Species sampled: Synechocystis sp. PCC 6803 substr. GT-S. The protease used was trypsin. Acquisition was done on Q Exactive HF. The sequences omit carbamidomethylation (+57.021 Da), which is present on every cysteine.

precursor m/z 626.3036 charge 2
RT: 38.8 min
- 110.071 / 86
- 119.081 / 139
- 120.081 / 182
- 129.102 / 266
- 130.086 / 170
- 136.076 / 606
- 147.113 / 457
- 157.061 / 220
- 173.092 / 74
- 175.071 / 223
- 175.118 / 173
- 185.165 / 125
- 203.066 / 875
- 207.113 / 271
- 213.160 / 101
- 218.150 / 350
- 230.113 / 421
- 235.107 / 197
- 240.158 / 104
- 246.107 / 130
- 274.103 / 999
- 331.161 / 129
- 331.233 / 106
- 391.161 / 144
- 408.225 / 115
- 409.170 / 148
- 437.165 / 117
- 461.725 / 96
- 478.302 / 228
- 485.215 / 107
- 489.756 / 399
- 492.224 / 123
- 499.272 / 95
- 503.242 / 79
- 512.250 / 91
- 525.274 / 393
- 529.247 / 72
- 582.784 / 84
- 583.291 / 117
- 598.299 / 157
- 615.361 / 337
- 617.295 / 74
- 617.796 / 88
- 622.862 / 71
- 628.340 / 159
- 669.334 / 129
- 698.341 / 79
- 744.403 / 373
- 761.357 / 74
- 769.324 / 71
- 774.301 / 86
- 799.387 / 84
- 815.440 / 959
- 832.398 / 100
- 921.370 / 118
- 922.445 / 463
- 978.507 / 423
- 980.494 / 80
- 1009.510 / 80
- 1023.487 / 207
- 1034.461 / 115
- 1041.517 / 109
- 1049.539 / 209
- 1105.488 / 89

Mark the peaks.
ion	m/z
immonium H	110.071
immonium F	120.081
y1-18	129.102
y1-17	130.086
immonium Y	136.076
y1	147.113
a2	175.071
b2	203.066
int AY-28	207.113
y2	218.150
int AY	235.107
a3	246.107
b3	274.103
y3	331.233
y7^2	408.225
a4	409.170
b4	437.165
y4	478.302
int AEHF	485.215
y8^2	489.756
y9^2	525.274
y10^2	582.784
y10^2 isotope	583.291
y5	615.361
precursor-18^2	617.295
precursor-17^2	617.796
y6	744.403
b7	774.301
y7	815.440
b8	921.370
y8	978.507
b9	1034.461
y9	1049.539
b10	1105.488

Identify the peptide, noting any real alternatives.
SDAYAEHFLAK
Reliability: confident

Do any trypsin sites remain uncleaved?
There are none.